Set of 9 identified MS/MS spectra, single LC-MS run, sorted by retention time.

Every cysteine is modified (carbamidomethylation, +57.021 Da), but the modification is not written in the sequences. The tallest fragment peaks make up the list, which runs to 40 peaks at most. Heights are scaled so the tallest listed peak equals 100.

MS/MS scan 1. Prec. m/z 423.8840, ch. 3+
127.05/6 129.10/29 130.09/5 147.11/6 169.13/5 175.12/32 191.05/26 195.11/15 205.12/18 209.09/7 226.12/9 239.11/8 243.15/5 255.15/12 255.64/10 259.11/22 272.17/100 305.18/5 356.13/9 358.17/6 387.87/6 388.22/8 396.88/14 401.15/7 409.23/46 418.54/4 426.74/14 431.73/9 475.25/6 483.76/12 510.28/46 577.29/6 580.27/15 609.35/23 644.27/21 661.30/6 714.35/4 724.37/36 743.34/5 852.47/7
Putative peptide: (carb)-M(ox)INKDVTHPR
Probability: 99%
Mods: carbamylation on the N-terminus and oxidation on M1; Precursor error: +0.5 ppm; Observed mass: 1268.630 Da
Ions assigned:
127.05/6 [n/a] 129.10/29 [n/a] 130.09/5 [n/a] 147.11/6 [n/a] 169.13/5 [n/a] 175.12/32 [y1] 191.05/26 [b1] 195.11/15 [n/a] 205.12/18 [y3^2+] 209.09/7 [n/a] 226.12/9 [n/a] 239.11/8 [int TH] 243.15/5 [int NK] 255.15/12 [y2-NH3] 255.64/10 [y4^2+] 259.11/22 [n/a] 272.17/100 [y2] 305.18/5 [y5^2+] 356.13/9 [n/a] 358.17/6 [int NKD] 387.87/6 [n/a] 388.22/8 [n/a] 396.88/14 [n/a] 401.15/7 [b3-NH3] 409.23/46 [y3] 418.54/4 [n/a] 426.74/14 [y7^2+] 431.73/9 [n/a] 475.25/6 [y8-NH3^2+] 483.76/12 [y8^2+] 510.28/46 [y4] 577.29/6 [n/a] 580.27/15 [n/a] 609.35/23 [y5] 644.27/21 [b5-NH3] 661.30/6 [b5] 714.35/4 [n/a] 724.37/36 [y6] 743.34/5 [b6-NH3] 852.47/7 [y7]

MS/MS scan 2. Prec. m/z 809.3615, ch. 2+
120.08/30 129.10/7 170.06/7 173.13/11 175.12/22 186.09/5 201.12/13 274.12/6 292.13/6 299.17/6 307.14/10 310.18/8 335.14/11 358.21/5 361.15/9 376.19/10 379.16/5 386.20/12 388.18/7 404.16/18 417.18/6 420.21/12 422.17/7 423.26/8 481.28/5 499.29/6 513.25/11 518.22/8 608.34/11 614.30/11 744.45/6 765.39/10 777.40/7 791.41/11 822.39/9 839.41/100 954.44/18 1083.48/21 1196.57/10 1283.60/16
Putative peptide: (carb)-SGFSLEDPQTHSNR
Probability: 99%
Mods: carbamylation on the N-terminus; Precursor error: -5.8 ppm; Observed mass: 1616.708 Da
Ions assigned:
120.08/30 [imm. F] 129.10/7 [n/a] 170.06/7 [b2-H2O] 173.13/11 [int SL-CO] 175.12/22 [y1] 186.09/5 [n/a] 201.12/13 [int SL] 274.12/6 [int GFS-H2O] 292.13/6 [int GFS] 299.17/6 [n/a] 307.14/10 [a3] 310.18/8 [n/a] 335.14/11 [b3] 358.21/5 [n/a] 361.15/9 [n/a] 376.19/10 [y3] 379.16/5 [n/a] 386.20/12 [n/a] 388.18/7 [n/a] 404.16/18 [b4-H2O] 417.18/6 [n/a] 420.21/12 [y7^2+] 422.17/7 [b4] 423.26/8 [n/a] 481.28/5 [n/a] 499.29/6 [n/a] 513.25/11 [y4] 518.22/8 [n/a] 608.34/11 [n/a] 614.30/11 [y5] 744.45/6 [n/a] 765.39/10 [n/a] 777.40/7 [n/a] 791.41/11 [n/a] 822.39/9 [y7-NH3] 839.41/100 [y7] 954.44/18 [y8] 1083.48/21 [y9] 1196.57/10 [y10] 1283.60/16 [y11]

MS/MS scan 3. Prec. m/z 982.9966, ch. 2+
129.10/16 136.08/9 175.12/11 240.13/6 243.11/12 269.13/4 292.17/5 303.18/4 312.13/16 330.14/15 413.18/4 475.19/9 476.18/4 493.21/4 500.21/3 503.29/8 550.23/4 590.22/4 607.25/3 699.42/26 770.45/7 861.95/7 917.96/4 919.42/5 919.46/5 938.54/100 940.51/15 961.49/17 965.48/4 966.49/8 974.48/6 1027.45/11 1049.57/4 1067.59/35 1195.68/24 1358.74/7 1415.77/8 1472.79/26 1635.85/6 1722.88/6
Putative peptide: (carb)-AQSYGGYKEPAAPVSIQR
Probability: 99%
Mods: carbamylation on the N-terminus; Precursor error: +1.8 ppm; Observed mass: 1963.979 Da
Ions assigned:
129.10/16 [n/a] 136.08/9 [imm. Y] 175.12/11 [y1] 240.13/6 [int PAA] 243.11/12 [b2] 269.13/4 [n/a] 292.17/5 [int YK] 303.18/4 [y2] 312.13/16 [b3-H2O] 330.14/15 [b3] 413.18/4 [n/a] 475.19/9 [b4-H2O] 476.18/4 [b4-NH3] 493.21/4 [b4] 500.21/3 [n/a] 503.29/8 [y4] 550.23/4 [b5] 590.22/4 [b6-NH3] 607.25/3 [b6] 699.42/26 [y6] 770.45/7 [y7] 861.95/7 [y16^2+] 917.96/4 [n/a] 919.42/5 [n/a] 919.46/5 [n/a] 938.54/100 [y9] 940.51/15 [n/a] 961.49/17 [n/a] 965.48/4 [n/a] 966.49/8 [n/a] 974.48/6 [precursor-NH3^2+] 1027.45/11 [b9] 1049.57/4 [y10-H2O] 1067.59/35 [y10] 1195.68/24 [y11] 1358.74/7 [y12] 1415.77/8 [y13] 1472.79/26 [y14] 1635.85/6 [y15] 1722.88/6 [y16]

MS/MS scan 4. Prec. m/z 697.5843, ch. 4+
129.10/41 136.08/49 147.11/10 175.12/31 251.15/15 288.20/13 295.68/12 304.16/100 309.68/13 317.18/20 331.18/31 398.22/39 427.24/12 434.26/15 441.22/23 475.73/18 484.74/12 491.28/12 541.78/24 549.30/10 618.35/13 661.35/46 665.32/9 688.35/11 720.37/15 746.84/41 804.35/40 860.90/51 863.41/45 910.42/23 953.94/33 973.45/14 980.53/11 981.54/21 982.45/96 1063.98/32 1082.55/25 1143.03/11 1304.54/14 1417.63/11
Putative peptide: (carb)-GVARPHYGSVLDNERLTAEEMDER
Probability: 90%
Mods: carbamylation on the N-terminus; Precursor error: +1.4 ppm; Observed mass: 2786.308 Da
Ions assigned:
129.10/41 [n/a] 136.08/49 [imm. Y] 147.11/10 [n/a] 175.12/31 [y1] 251.15/15 [n/a] 288.20/13 [n/a] 295.68/12 [n/a] 304.16/100 [y2] 309.68/13 [n/a] 317.18/20 [n/a] 331.18/31 [b6^2+] 398.22/39 [n/a] 427.24/12 [b4] 434.26/15 [n/a] 441.22/23 [b8^2+] 475.73/18 [b9-H2O^2+] 484.74/12 [b9^2+] 491.28/12 [n/a] 541.78/24 [n/a] 549.30/10 [n/a] 618.35/13 [n/a] 661.35/46 [b6] 665.32/9 [n/a] 688.35/11 [n/a] 720.37/15 [n/a] 746.84/41 [y12^2+] 804.35/40 [y13^2+] 860.90/51 [y14^2+] 863.41/45 [y22^3+] 910.42/23 [y15^2+] 953.94/33 [y16^2+] 973.45/14 [y17-H2O^2+] 980.53/11 [n/a] 981.54/21 [n/a] 982.45/96 [y17^2+] 1063.98/32 [y18^2+] 1082.55/25 [n/a] 1143.03/11 [n/a] 1304.54/14 [n/a] 1417.63/11 [n/a]

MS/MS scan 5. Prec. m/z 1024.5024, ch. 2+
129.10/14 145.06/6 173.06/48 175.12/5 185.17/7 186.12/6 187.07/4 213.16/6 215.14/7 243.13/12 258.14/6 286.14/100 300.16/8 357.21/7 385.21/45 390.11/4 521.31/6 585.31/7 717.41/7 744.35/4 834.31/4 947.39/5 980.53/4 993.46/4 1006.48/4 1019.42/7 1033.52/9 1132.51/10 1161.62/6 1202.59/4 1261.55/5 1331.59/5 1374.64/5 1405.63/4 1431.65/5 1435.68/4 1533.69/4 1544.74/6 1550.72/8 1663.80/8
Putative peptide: (carb)-ELVLDNCKSNDGKIEGLT
Probability: 90%
Mods: carbamylation on the N-terminus; Precursor error: +0.5 ppm; Observed mass: 2046.990 Da
Ions assigned:
129.10/14 [n/a] 145.06/6 [a1] 173.06/48 [b1] 175.12/5 [n/a] 185.17/7 [int LV-CO] 186.12/6 [int GK] 187.07/4 [int EG] 213.16/6 [int LV] 215.14/7 [y2-H2O] 243.13/12 [int IE] 258.14/6 [a2] 286.14/100 [b2] 300.16/8 [int IEG] 357.21/7 [a3] 385.21/45 [b3] 390.11/4 [int DNC] 521.31/6 [n/a] 585.31/7 [n/a] 717.41/7 [y7] 744.35/4 [n/a] 834.31/4 [n/a] 947.39/5 [n/a] 980.53/4 [n/a] 993.46/4 [n/a] 1006.48/4 [n/a] 1019.42/7 [n/a] 1033.52/9 [y10] 1132.51/10 [n/a] 1161.62/6 [y11] 1202.59/4 [n/a] 1261.55/5 [n/a] 1331.59/5 [b11] 1374.64/5 [n/a] 1405.63/4 [n/a] 1431.65/5 [n/a] 1435.68/4 [y13] 1533.69/4 [y14-NH3] 1544.74/6 [n/a] 1550.72/8 [y14] 1663.80/8 [y15]

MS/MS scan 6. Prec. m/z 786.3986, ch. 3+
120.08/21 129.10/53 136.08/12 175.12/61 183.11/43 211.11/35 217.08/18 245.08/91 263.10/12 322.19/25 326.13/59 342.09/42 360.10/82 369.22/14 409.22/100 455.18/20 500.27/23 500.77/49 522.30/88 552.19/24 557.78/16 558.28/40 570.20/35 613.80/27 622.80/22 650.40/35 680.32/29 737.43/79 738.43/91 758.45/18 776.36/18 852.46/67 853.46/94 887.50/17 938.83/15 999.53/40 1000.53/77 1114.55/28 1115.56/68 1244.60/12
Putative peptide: (carb)-LKNMIKEVDEDFDSKLSFR
Probability: 99%
Mods: carbamylation on the N-terminus; Precursor error: +0.3 ppm; Observed mass: 2356.174 Da
Ions assigned:
120.08/21 [imm. F] 129.10/53 [a1] 136.08/12 [n/a] 175.12/61 [y1] 183.11/43 [n/a] 211.11/35 [n/a] 217.08/18 [n/a] 245.08/91 [n/a] 263.10/12 [n/a] 322.19/25 [y2] 326.13/59 [n/a] 342.09/42 [int DED-H2O] 360.10/82 [int DED] 369.22/14 [y6^2+] 409.22/100 [y3] 455.18/20 [n/a] 500.27/23 [y8^2+] 500.77/49 [n/a] 522.30/88 [y4] 552.19/24 [n/a] 557.78/16 [y9^2+] 558.28/40 [n/a] 570.20/35 [n/a] 613.80/27 [n/a] 622.80/22 [n/a] 650.40/35 [y5] 680.32/29 [n/a] 737.43/79 [y6] 738.43/91 [n/a] 758.45/18 [n/a] 776.36/18 [n/a] 852.46/67 [y7] 853.46/94 [n/a] 887.50/17 [n/a] 938.83/15 [n/a] 999.53/40 [y8] 1000.53/77 [n/a] 1114.55/28 [y9] 1115.56/68 [n/a] 1244.60/12 [n/a]

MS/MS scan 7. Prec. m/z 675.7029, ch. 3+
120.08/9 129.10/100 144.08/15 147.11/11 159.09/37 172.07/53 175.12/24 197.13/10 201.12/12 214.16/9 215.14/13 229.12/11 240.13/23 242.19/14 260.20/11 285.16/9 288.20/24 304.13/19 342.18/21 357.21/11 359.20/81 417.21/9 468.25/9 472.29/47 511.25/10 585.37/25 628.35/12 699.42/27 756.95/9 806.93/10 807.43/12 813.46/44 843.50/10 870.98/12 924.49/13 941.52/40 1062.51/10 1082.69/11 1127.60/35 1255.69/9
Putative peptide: (carb)-QLKDLEKWQNNLLPSR
Probability: 99%
Mods: carbamylation on the N-terminus; Precursor error: +3.2 ppm; Observed mass: 2024.087 Da
Ions assigned:
120.08/9 [n/a] 129.10/100 [n/a] 144.08/15 [a1] 147.11/11 [n/a] 159.09/37 [imm. W] 172.07/53 [b1] 175.12/24 [y1] 197.13/10 [n/a] 201.12/12 [int DL-CO] 214.16/9 [n/a] 215.14/13 [n/a] 229.12/11 [int DL] 240.13/23 [n/a] 242.19/14 [int LK] 260.20/11 [n/a] 285.16/9 [b2] 288.20/24 [n/a] 304.13/19 [n/a] 342.18/21 [y3-NH3] 357.21/11 [int LKD] 359.20/81 [y3] 417.21/9 [n/a] 468.25/9 [n/a] 472.29/47 [y4] 511.25/10 [b4-NH3] 585.37/25 [y5] 628.35/12 [y10^2+] 699.42/27 [y6] 756.95/9 [n/a] 806.93/10 [y13^2+] 807.43/12 [y13^2+ isotope] 813.46/44 [y7] 843.50/10 [n/a] 870.98/12 [y14^2+] 924.49/13 [y8-NH3] 941.52/40 [y8] 1062.51/10 [n/a] 1082.69/11 [n/a] 1127.60/35 [y9] 1255.69/9 [y10]

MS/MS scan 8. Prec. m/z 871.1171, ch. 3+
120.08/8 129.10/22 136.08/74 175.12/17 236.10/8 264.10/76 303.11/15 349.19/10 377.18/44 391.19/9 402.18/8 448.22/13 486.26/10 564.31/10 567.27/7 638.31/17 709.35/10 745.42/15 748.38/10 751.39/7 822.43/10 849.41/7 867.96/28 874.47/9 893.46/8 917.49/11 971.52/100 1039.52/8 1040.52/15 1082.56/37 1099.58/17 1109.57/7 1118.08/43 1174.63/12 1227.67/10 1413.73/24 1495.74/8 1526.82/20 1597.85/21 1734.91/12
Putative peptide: (carb)-GYLAGCLVHALGEKQPELQISER
Probability: 99%
Mods: carbamylation on the N-terminus; Precursor error: +2.7 ppm; Observed mass: 2610.329 Da
Ions assigned:
120.08/8 [n/a] 129.10/22 [n/a] 136.08/74 [imm. Y] 175.12/17 [y1] 236.10/8 [a2] 264.10/76 [b2] 303.11/15 [n/a] 349.19/10 [a3] 377.18/44 [b3] 391.19/9 [y3] 402.18/8 [int LAGC] 448.22/13 [b4] 486.26/10 [y8^2+] 564.31/10 [n/a] 567.27/7 [n/a] 638.31/17 [n/a] 709.35/10 [n/a] 745.42/15 [y6] 748.38/10 [b14-NH3^2+] 751.39/7 [n/a] 822.43/10 [n/a] 849.41/7 [n/a] 867.96/28 [y15^2+] 874.47/9 [y7] 893.46/8 [n/a] 917.49/11 [y16^2+] 971.52/100 [y8] 1039.52/8 [n/a] 1040.52/15 [n/a] 1082.56/37 [y19^2+] 1099.58/17 [y9] 1109.57/7 [y20-NH3^2+] 1118.08/43 [y20^2+] 1174.63/12 [y21^2+] 1227.67/10 [y10] 1413.73/24 [y12] 1495.74/8 [b14-NH3] 1526.82/20 [y13] 1597.85/21 [y14] 1734.91/12 [y15]

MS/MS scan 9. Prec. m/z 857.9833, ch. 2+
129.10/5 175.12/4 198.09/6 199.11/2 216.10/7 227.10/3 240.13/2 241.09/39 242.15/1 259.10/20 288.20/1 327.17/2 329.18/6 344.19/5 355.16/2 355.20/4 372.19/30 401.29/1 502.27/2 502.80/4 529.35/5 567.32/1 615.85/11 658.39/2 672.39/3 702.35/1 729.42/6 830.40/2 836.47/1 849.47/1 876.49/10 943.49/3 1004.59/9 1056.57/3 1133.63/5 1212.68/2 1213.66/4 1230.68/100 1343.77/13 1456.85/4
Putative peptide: (carb)-SQLLPEKFAEQLIR
Probability: 99%
Mods: carbamylation on the N-terminus; Precursor error: +6.2 ppm; Observed mass: 1713.952 Da
Ions assigned:
129.10/5 [n/a] 175.12/4 [y1] 198.09/6 [n/a] 199.11/2 [int PE-CO] 216.10/7 [n/a] 227.10/3 [int PE] 240.13/2 [n/a] 241.09/39 [b2-H2O] 242.15/1 [int QL] 259.10/20 [b2] 288.20/1 [y2] 327.17/2 [n/a] 329.18/6 [n/a] 344.19/5 [a3] 355.16/2 [b3-NH3] 355.20/4 [int PEK] 372.19/30 [b3] 401.29/1 [y3] 502.27/2 [int PEKF] 502.80/4 [y8^2+] 529.35/5 [y4] 567.32/1 [y9^2+] 615.85/11 [y10^2+] 658.39/2 [y5] 672.39/3 [y11^2+] 702.35/1 [int PEKFAE] 729.42/6 [y6] 830.40/2 [n/a] 836.47/1 [n/a] 849.47/1 [precursor-NH3^2+] 876.49/10 [y7] 943.49/3 [n/a] 1004.59/9 [y8] 1056.57/3 [n/a] 1133.63/5 [y9] 1212.68/2 [y10-H2O] 1213.66/4 [y10-NH3] 1230.68/100 [y10] 1343.77/13 [y11] 1456.85/4 [y12]

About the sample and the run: The sample was taken from Homo sapiens. Experimental condition: clinical group: histologically normal; time: adult; material: natural killer cells; extract: basic reversed-phase peptide fractionation; method: basic reversed-phase fractionation, LTQ Orbitrap Elite; fraction: 23. Fragmented by HCD.